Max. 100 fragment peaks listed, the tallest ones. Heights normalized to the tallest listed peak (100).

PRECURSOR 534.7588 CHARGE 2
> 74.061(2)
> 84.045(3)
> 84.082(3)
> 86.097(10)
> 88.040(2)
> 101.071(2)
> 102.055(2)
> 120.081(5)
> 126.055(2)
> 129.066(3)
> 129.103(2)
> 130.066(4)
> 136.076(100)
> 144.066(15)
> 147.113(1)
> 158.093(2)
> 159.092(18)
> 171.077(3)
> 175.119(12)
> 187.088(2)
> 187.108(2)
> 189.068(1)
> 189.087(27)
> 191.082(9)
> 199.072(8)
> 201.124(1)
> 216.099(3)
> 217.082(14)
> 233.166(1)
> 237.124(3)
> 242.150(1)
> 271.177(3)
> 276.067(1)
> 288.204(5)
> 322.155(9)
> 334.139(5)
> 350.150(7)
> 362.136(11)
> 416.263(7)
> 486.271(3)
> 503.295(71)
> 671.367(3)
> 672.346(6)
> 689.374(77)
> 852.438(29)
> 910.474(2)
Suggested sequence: DTYWSQLR
Match confidence: secure, 99%
Elemental formula: C48H69N13O15; Matched intensity: 87%; Bonds covered: 6 of 7; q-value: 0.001; Organism: Sordaria macrospora; Neutral mass: 1067.503 Da; Residues whose order the peaks leave open: D1-T2
Peak identities:
  175.119 y1
  288.204 y2
  416.263 y3
  503.295 y4
  689.374 y5
  852.438 y6
  217.082 b2
  158.093 y1-NH3
  271.177 y2-NH3
  486.271 y4-NH3
  671.367 y5-H2O
  672.346 y5-NH3
  199.072 b2-H2O
  362.136 b3-H2O
  88.040 a1
  189.087 a2
  216.099 int SQ
  242.150 int QL
  322.155 int YW-CO
  350.150 int YW
  74.061 imm(T)
  84.045 imm(Q-NH3)
  86.097 imm(L/I)
  101.071 imm(Q)
  136.076 imm(Y)
  159.092 imm(W)

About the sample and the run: Biological source: Sordaria macrospora. Mycelium ground in liquid nitrogen, lysed, SDS-denatured; biotinylated proteins enriched on Strep-Tactin Sepharose, short SDS-PAGE, in-gel trypsin digest, C18 StageTips; nanoLC C18 50 cm, Q Exactive HF, HCD, label-free quantification (MaxQuant). Recorded for this sample: material: mycelium; medium: Sordaria Westergaard's medium with 50 nM biotin and 40 mg/L arginine; time: 4 days growth; treatment: biotin boost 10 µM, 30 min; extract: biotin affinity purification (Strep-Tactin). Enzyme: trypsin. Measured on Q Exactive HF. These are deconvoluted peaks, so an ion of higher charge, the precursor included, can appear at its 1+ m/z.